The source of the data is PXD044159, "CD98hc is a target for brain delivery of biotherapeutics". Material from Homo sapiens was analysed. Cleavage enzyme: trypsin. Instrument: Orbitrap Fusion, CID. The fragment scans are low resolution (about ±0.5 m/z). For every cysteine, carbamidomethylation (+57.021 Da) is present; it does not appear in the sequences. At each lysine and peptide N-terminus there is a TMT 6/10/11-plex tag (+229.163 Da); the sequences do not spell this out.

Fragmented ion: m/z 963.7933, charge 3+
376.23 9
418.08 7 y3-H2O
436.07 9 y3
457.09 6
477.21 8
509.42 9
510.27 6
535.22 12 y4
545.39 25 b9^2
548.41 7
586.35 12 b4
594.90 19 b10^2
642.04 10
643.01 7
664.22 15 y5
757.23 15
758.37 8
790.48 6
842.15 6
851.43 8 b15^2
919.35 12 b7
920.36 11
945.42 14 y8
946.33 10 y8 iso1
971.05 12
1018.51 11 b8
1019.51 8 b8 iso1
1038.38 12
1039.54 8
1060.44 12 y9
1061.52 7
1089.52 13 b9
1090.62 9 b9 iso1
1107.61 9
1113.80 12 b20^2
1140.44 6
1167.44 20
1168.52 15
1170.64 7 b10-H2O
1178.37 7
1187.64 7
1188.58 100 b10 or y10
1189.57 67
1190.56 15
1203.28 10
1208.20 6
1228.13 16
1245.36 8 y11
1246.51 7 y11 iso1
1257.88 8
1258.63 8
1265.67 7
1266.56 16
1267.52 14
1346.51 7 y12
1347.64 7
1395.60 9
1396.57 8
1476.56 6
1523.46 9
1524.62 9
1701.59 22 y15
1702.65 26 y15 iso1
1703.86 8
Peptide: VSGISMDVAVPEETGQDPALEVEQC (99%)
Modifications: only the fixed ones
Elemental formula: C118[13C]4H198N29[15N]O46S2
Calculated mass: 2888.3622 Da
Protein: Basement membrane-specific heparan sulfate proteoglycan core protein (HSPG2, P98160)
Order not shown by the fragments: V1-I4, S5-D7, P11-E13, P18-L20, E23-C25